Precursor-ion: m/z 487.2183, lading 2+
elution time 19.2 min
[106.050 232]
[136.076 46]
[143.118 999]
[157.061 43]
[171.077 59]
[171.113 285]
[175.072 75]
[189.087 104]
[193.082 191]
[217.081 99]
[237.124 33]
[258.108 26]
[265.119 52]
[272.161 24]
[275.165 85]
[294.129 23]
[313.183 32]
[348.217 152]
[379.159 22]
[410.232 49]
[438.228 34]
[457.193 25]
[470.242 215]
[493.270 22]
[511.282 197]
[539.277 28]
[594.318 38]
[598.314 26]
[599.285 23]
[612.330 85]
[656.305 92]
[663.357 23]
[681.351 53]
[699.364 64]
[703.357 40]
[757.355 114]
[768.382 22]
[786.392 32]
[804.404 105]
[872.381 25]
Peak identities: 189.09 -> a2, 217.08 -> b2, 470.24 -> y4, 599.29 -> y5, 656.31 -> y6, 757.36 -> y7, 872.38 -> y8
Peptide: TDTGEPMGR[+10.0083]
Estimated probability: 99%
Chemical formula: C31[13C]6H62N8[15N]4O16S | Explained intensity: 17% | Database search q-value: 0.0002 | Order not fixed by the main ion series: P6-R9

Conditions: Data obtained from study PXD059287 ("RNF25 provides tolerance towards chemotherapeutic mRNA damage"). The analysed material came from Homo sapiens. Experimental condition: strain: HAP1; material: cells; dose: 5 µM; time: 4 hours; extract: diGly (ubiquitin remnant) peptide enrichment. The peptides result from digestion with trypsin. The instrument was Q Exactive Plus, and the fragmentation method was HCD.